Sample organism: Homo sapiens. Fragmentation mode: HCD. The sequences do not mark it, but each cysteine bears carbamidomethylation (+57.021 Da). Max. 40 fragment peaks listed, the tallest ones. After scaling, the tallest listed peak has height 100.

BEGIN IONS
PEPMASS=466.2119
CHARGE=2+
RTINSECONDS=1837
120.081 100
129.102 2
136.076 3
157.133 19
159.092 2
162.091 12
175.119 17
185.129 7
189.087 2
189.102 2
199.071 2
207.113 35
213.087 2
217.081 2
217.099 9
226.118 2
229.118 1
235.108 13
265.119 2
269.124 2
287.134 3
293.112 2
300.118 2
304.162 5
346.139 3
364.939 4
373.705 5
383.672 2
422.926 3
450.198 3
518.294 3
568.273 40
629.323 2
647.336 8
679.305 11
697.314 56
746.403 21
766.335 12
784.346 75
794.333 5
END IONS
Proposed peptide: FSETYER
Confidence: 99%
Next best: n/a
Share of listed intensity explained: 80%; Cleavages seen: 5 of 6; Observed mass: 930.409 Da
Annotated peaks: 120.081 [imm. F], 136.076 [imm. Y], 175.119 [y1], 189.087 [internal SE-CO], 199.071 [internal SE-H2O], 207.113 [a2], 217.081 [internal SE], 217.099 [b2-H2O], 235.108 [b2], 265.119 [internal TY], 287.134 [y2-NH3], 293.112 [internal YE], 304.162 [y2], 346.139 [b3-H2O], 383.672 [y6-H2O++], 450.198 [y3-NH3], 568.273 [y4], 679.305 [y5-H2O], 697.314 [y5], 766.335 [y6-H2O], 784.346 [y6]